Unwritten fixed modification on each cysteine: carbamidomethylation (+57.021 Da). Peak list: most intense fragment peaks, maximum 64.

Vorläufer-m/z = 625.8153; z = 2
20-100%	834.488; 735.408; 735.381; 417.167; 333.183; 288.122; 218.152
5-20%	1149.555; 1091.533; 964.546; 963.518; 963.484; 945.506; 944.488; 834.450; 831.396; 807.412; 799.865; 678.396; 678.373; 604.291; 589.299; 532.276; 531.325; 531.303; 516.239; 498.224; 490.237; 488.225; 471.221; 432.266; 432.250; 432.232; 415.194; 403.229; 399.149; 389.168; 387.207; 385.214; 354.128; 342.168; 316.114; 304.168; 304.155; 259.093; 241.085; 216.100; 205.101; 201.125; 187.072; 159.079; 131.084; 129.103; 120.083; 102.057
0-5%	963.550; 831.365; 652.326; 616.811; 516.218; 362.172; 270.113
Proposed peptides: {"TGEEVGFVVDAK": "99%"}
Calculated monoisotopic mass: 1249.6190 Da; Precursor error: -2.4 ppm; Cleavages seen: 9 of 11; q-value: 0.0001; Protein's organism: Homo sapiens; Residues the ladder does not order: T1-G2, A11-K12
Fragment assignments:
218.152 → y2
333.183 → y3
432.250 → y4
531.325 → y5
678.373 → y6
735.408 → y7
834.488 → y8
963.518 → y9
159.079 → b2
288.122 → b3
417.167 → b4
516.239 → b5
129.103 → y1-H2O
201.125 → y2-NH3
945.506 → y9-H2O
270.113 → b3-H2O
399.149 → b4-H2O
498.224 → b5-H2O
131.084 → a2
389.168 → a4
616.811 → precursor-H2O(2+)
187.072 → int(GE)
205.101 → int(GF)
304.168 → int(VGF)
385.214 → int(VVDA)
102.057 → Imm-E
120.083 → Imm-F

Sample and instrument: The material is from Homo sapiens. The digesting enzyme was trypsin. Which instrument? TripleTOF 5600.